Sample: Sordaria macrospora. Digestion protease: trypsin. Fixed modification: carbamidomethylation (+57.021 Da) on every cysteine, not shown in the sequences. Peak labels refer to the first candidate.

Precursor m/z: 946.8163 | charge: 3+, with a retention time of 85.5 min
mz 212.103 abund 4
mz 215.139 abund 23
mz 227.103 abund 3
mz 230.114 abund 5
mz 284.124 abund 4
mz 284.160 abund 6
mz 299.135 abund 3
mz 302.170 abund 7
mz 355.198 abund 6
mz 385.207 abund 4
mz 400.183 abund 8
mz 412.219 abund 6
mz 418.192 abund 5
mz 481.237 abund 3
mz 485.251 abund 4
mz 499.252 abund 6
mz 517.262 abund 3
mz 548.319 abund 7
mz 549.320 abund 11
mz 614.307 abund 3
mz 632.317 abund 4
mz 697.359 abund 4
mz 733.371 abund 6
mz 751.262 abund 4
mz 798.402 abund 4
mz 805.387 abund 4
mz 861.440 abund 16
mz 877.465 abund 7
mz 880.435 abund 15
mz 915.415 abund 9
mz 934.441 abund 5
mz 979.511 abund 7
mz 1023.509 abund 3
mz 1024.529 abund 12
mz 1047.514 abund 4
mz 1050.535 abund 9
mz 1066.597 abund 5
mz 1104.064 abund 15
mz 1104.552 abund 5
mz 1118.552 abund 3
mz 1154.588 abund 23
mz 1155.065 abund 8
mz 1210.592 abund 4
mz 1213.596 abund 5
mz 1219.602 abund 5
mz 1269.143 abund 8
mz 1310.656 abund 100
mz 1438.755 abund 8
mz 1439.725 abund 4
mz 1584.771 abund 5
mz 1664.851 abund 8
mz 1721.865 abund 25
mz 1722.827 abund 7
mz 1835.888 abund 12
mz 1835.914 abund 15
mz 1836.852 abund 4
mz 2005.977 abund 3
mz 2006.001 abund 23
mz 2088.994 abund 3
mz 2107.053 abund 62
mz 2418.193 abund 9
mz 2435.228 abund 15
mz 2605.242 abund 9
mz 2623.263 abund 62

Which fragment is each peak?
485.251: y3 +FYR, 733.371: y5 +TF, 880.435: y6 +F, 979.511: y7 +V, 1050.535: y8 +A, 1213.596: y9 +Y, 1310.656: y10 +P, 1438.755: y11 +K, 1664.851: y13 +PE, 1721.865: y14 +G, 861.440: y14^2+, 1154.588: y20^2+, 1269.143: y22^2+ +TQ, 215.139: b2 +TI, 302.170: b3 +S, 632.317: b6 +TQT, 1104.064: b21^2+, 517.262: y8-17^2+, 2418.193: y21-18, 284.160: b3-18, 385.207: b4-18, 614.307: b6-18, 212.103: int. TQ-18, 227.103: int. PE, 230.114: int. TQ, 284.124: int. GPE, 355.198: int. PEK, 412.219: int. GPEK, 418.192: int. STQT

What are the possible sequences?
TISTQTVTGIDGPEKPYAVFTFFYR (firm, 99%)

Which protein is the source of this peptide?
DUF7918 domain-containing protein (SMACR_03396, A0A8S8ZWK4), residues 58 to 82.

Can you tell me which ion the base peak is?
The identity of the m/z 1310.656 peak is y10: the last 10 residues (PYAVFTFFYR), charge 1+.